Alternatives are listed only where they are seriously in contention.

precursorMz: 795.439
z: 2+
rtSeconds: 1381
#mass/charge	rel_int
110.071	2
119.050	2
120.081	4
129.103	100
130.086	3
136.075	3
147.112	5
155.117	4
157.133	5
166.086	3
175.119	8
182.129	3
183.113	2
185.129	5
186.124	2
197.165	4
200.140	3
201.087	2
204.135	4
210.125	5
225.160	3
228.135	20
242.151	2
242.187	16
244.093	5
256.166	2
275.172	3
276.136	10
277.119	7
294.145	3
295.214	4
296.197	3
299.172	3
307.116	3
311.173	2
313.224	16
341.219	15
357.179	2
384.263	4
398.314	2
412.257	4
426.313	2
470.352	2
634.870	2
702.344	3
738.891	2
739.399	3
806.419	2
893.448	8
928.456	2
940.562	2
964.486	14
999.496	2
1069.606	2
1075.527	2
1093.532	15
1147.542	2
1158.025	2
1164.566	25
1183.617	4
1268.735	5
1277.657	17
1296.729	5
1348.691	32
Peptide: IKALAEASREGGLQF, very high
Modifications: none; Molecular formula: C70H116N20O22; Bond coverage: 12 of 14; Species: Nitrospira moscoviensis; Observed mass: 1588.863 Da; Residues whose order the peaks leave open: G11-L13
Ions assigned: 120.081 -> immonium F; 157.133 -> int. AL-CO; 166.086 -> y1; 185.129 -> int. AL; 200.140 -> int. KA; 201.087 -> int. AE; 225.160 -> b2-NH3; 228.135 -> int. GGL; 242.151 -> int. LQ; 242.187 -> b2; 244.093 -> int. EGG; 256.166 -> int. ALA; 276.136 -> y2-H2O; 277.119 -> y2-NH3; 294.145 -> y2; 295.214 -> b3-H2O; 296.197 -> b3-NH3; 299.172 -> int. GLQ; 313.224 -> b3; 357.179 -> int. EGGL; 384.263 -> int. KALA; 398.314 -> a4; 426.313 -> b4; 738.891 -> y14²⁺; 739.399 -> y14²⁺ 13C; 806.419 -> y7; 893.448 -> y8; 940.562 -> b9; 964.486 -> y9; 1069.606 -> b10; 1075.527 -> y10-H2O; 1093.532 -> y10; 1147.542 -> y11-NH3; 1164.566 -> y11; 1268.735 -> a13; 1277.657 -> y12; 1296.729 -> b13; 1348.691 -> y13

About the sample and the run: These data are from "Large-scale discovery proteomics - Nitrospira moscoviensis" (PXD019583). Derived from Nitrospira moscoviensis. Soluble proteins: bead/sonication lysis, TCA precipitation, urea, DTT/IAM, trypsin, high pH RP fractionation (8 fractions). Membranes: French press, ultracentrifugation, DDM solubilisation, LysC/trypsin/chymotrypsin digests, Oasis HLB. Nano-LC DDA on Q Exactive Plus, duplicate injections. Conditions of this sample: strain: M-1; genome: NZ_CP011801.1; material: cells; medium: NOB mineral salts medium with nitrite; setting: membrane bioreactor, steady state; extract: membrane protein fraction (DDM solubilised). Proteins were subjected to digestion with trypsin.